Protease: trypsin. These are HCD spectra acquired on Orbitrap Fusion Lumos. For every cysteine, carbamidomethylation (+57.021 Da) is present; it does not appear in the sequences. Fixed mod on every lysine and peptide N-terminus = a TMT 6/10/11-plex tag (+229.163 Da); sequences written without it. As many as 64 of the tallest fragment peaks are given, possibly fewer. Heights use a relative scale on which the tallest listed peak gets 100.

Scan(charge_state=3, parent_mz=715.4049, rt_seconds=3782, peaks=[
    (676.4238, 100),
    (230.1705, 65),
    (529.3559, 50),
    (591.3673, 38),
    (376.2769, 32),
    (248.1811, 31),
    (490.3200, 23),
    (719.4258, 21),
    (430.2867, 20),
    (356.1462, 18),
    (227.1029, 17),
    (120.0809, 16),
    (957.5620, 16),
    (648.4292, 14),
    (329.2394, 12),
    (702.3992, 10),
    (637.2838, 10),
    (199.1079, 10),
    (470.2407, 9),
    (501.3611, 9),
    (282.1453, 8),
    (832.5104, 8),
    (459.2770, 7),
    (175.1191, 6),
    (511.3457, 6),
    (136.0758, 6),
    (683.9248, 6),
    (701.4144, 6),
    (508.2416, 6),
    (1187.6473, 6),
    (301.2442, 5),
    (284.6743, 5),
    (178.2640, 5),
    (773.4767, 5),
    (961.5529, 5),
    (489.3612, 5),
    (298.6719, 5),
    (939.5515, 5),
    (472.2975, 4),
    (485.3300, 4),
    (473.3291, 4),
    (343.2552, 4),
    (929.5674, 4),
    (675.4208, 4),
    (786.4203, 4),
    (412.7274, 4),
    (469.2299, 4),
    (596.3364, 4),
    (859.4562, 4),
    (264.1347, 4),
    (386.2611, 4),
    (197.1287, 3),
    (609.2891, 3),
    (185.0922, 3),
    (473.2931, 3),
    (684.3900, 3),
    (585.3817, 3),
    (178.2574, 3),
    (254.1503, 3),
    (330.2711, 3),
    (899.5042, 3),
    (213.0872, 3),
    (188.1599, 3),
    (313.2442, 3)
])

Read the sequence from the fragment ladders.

From precursor m/z 715.4049 and charge 3+, the neutral mass comes to 2143.193 Da.

y-ion ladder, read starting at the C-terminus, from H2O plus a proton (19.018):
y1 376.2769: +357.2591 = K(+229.16)
y2 490.3200: +114.0431 = N
y3 591.3673: +101.0473 = T
y4 719.4258: +128.0585 = Q
y5 832.5104: +113.0846 = L/I
y6 961.5529: +129.0425 = E
y8 1187.6473: +226.0944 = maybe E + P; order not shown
Difference between MH+ and the last y ion: 956.55 = an unassigned stretch

From the N-terminus, the b series, with one proton (1.007) as its origin:
b1 329.2394: +328.2321 = V with the terminal +229.16
b2 430.2867: +101.0473 = T
b3 529.3559: +99.0692 = V
b4 676.4238: +147.0679 = F
b5 773.4767: +97.0529 = P
b7 957.5620: +184.0853 = maybe P + S; order not shown

What the steps support is VTVFP<gap 184.0853><gap 226.0944>ELQTNK; they leave the rest open. Each L may be isoleucine.

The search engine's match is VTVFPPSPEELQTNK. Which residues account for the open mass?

184.0853 Da is PS, whose residues add up to 184.085.
226.0944 Da is PE, whose residues add up to 226.095.
The peptide's calculated mass is 2143.193 Da.

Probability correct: 99%
Interpreted peaks: 120.08 = imm(F) | 185.09 = int(PS) | 199.11 = int(PE-CO) | 227.10 = int(PE) | 230.17 = cleaved tag | 264.13 = int(PPS-H2O) | 282.15 = int(PPS) | 301.24 = a1 | 329.24 = b1 | 356.15 = int(PEE) | 376.28 = y1 | 430.29 = b2 | 469.23 = int(PEEL) | 473.29 = y2-NH3 | 490.32 = y2 | 501.36 = a3 | 508.24 = int(PPSPE) | 511.35 = b3-H2O | 529.36 = b3 | 591.37 = y3 | 637.28 = int(PPSPEE) | 648.43 = a4 | 676.42 = b4 | 701.41 = y4-H2O | 702.40 = y4-NH3 | 719.43 = y4 | 773.48 = b5 | 832.51 = y5 | 929.57 = a7 | 939.55 = b7-H2O | 957.56 = b7 | 961.55 = y6 | 1187.65 = y8